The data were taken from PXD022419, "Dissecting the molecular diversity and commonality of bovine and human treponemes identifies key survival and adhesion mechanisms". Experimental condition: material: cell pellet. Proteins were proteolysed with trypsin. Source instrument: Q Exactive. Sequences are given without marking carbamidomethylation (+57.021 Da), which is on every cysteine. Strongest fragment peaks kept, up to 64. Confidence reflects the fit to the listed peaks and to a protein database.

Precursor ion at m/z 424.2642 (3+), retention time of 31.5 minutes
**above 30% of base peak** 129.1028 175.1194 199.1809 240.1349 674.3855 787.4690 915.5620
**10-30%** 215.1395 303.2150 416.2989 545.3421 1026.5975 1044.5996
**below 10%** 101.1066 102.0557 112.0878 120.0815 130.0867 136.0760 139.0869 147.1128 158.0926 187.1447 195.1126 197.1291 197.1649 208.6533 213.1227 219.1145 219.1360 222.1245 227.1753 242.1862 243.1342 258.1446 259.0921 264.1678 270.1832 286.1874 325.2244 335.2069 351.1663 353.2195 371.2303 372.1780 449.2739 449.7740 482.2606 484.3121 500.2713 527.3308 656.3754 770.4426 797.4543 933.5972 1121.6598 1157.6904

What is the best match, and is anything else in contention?
LIEKIEEIKR
How sure: 0.99
Other contenders: none close

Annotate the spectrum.
101.11 = imm(K), 102.06 = imm(E), 112.09 = imm(R-NH3), 158.09 = y(1)-NH3, 175.12 = y(1), 199.18 = a(2), 208.65 = y(3) 2+, 215.14 = internal-IE-CO, 227.18 = b(2), 240.13 = internal-EK-H2O, 242.19 = internal-KI, 243.13 = internal-IE, 258.14 = internal-EK, 259.09 = internal-EE, 264.17 = y(4)-H2O 2+, 286.19 = y(2)-NH3, 303.22 = y(2), 353.22 = internal-IEK-H2O, 371.23 = internal-IEK, 372.18 = internal-IEE, 416.30 = y(3), 449.77 = y(7)-NH3 2+, 484.31 = b(4), 500.27 = internal-EKIE, 527.33 = y(4)-H2O, 545.34 = y(4), 656.38 = y(5)-H2O, 674.39 = y(5), 770.44 = y(6)-NH3, 787.47 = y(6), 915.56 = y(7), 1026.60 = y(8)-H2O, 1044.60 = y(8), 1157.69 = y(9)

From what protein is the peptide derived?
Aldehyde-alcohol dehydrogenase (adhE, A0A0B7H3C5, Treponema phagedenis), residues 793 to 802.

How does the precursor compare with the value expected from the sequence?
The deviation from the calculated m/z of 424.2625 is +4.0 ppm.